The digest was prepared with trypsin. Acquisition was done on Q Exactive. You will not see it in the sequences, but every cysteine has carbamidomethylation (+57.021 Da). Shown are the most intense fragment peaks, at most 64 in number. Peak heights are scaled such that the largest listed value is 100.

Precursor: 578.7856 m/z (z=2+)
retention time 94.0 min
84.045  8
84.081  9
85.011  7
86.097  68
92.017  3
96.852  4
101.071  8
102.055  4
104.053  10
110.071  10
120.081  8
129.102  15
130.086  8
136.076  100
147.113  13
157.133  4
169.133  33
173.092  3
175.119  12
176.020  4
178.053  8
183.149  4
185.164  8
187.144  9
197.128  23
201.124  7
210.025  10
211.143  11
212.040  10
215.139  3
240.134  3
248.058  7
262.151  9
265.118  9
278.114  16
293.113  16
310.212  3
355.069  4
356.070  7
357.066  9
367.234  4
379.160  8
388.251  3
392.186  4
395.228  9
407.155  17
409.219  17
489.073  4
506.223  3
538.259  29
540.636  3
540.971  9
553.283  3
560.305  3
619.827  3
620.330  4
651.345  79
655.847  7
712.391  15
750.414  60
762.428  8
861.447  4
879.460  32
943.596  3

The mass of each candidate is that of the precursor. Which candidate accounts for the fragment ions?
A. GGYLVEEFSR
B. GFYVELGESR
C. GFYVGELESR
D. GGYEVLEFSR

Best fit: D
Match counts for b and y ions: 6 for A, 2 for B, 2 for C and 10 for D.

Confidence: 99%
Fragment ions:
immonium E-H2O 84.045
immonium L/I 86.097
immonium E 102.055
immonium F 120.081
immonium Y 136.076
y(1) 175.119
y(2) 262.151
internal YE-CO 265.118
b(3) 278.114
internal YE 293.113
a(4) 379.160
b(4) 407.155
y(3) 409.219
b(5) 506.223
y(4) 538.259
y(5) 651.345
y(6) 750.414
y(7)-H2O 861.447
y(7) 879.460